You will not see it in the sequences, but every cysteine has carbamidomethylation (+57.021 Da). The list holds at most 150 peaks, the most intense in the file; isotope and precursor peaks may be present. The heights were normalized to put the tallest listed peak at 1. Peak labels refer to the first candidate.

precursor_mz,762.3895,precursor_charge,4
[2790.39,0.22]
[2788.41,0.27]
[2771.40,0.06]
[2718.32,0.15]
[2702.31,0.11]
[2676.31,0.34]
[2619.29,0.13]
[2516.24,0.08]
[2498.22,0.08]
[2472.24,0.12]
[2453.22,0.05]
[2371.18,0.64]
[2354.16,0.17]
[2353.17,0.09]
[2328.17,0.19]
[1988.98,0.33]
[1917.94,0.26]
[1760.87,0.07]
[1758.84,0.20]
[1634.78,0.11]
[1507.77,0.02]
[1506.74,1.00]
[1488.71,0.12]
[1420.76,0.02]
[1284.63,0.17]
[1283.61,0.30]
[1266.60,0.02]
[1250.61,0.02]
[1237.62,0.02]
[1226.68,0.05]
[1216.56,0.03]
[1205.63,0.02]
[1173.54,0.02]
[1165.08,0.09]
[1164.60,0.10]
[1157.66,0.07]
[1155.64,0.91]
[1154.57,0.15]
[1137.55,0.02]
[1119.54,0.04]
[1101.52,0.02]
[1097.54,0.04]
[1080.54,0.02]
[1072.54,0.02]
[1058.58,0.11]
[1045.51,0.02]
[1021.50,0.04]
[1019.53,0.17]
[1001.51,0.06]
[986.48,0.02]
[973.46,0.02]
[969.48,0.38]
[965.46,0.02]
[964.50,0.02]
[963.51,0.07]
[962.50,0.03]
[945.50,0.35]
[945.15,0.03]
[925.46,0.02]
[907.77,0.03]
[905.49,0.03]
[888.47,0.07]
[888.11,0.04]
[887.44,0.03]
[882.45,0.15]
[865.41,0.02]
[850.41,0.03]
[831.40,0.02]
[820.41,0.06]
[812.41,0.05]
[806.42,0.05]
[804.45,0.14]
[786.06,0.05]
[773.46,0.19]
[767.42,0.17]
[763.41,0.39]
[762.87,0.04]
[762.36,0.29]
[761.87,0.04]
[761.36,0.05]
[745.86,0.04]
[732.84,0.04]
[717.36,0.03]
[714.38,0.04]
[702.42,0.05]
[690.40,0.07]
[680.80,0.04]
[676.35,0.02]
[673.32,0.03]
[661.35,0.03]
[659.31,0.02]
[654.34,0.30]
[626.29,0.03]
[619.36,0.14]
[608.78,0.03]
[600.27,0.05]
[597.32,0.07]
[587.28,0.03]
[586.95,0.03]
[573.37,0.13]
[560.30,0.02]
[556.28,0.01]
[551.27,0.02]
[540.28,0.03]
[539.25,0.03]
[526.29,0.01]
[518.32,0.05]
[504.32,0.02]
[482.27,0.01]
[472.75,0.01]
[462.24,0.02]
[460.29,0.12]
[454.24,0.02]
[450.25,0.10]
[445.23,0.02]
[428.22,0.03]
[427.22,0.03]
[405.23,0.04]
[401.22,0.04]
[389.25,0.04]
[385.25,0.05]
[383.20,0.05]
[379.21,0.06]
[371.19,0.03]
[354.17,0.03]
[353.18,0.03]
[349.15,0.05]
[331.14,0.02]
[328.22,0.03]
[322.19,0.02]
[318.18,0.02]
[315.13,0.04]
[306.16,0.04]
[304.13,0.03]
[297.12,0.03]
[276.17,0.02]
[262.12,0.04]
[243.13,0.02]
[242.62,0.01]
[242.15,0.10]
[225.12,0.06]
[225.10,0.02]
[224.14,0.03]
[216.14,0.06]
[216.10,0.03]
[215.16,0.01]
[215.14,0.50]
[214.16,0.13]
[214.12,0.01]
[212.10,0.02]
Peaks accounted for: no ion series assigned
Proposed sequence: no reliable match

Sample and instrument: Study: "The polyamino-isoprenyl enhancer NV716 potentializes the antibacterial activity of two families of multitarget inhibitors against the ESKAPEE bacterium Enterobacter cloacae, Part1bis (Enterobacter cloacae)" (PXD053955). Material from Enterobacter cloacae was analysed. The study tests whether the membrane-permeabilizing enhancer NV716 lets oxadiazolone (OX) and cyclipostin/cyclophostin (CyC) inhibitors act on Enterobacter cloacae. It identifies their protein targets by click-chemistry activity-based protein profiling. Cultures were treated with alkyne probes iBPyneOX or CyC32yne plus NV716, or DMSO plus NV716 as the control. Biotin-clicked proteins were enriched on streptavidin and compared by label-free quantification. Sample conditions: strain: ATCC 23355; material: cell lysate; extract: streptavidin enrichment of click-labelled proteins. Protease for the digest: trypsin. The instrument was Q Exactive Plus. The software merged each recognised isotope cluster into one peak at charge 1.